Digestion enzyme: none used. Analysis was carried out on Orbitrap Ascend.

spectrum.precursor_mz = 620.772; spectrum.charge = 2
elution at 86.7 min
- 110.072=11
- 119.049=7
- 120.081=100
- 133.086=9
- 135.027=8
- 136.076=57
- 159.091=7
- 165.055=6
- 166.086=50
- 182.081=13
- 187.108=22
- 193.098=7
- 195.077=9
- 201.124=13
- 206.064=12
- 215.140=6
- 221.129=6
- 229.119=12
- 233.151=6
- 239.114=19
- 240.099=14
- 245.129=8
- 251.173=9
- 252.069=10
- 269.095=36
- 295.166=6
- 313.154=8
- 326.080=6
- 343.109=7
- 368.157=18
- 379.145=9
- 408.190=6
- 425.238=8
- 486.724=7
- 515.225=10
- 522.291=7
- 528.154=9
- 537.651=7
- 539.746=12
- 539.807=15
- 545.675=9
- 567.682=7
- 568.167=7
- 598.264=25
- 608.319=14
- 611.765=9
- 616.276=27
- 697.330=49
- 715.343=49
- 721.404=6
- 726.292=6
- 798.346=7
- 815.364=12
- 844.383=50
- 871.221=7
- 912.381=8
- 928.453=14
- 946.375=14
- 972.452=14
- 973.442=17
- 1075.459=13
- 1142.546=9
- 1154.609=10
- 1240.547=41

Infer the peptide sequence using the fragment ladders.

Precursor record: m/z 620.772 | charge 2+ | neutral mass 1239.529 Da.

With a proton (1.007) as the starting point, the b ladder from the N-terminus reads:
b2 239.114: +238.107 = tentatively H + T, order unknown
b3 368.157: +129.043 = E
b4 515.225: +147.068 = F
b5 616.276: +101.051 = T
b6 715.343: +99.067 = V
b7 844.383: +129.040 = E
b8 972.452: +128.069 = Q
b9 1075.459: +103.007 = C
Last b ion to whole peptide (MH+, less water): 147.07 = F

Partial sequence: [238.107]EFTVEQCF.

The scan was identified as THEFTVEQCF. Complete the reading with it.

238.107 = TH (calculated 238.107)
Calculated mass 1239.523 Da; observed 1239.529 Da.

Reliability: 0.99
Fragment annotation: 110.072 imm. H; 120.081 imm. F; 166.086 y(1); 201.124 int TV; 229.119 int VE; 239.114 b(2); 269.095 y(2); 368.157 b(3); 379.145 y(3)-H2O; 486.724 b(8)++; 515.225 b(4); 598.264 b(5)-H2O; 611.765 precursor-H2O++; 616.276 b(5); 697.330 b(6)-H2O; 715.343 b(6); 844.383 b(7); 972.452 b(8); 1075.459 b(9)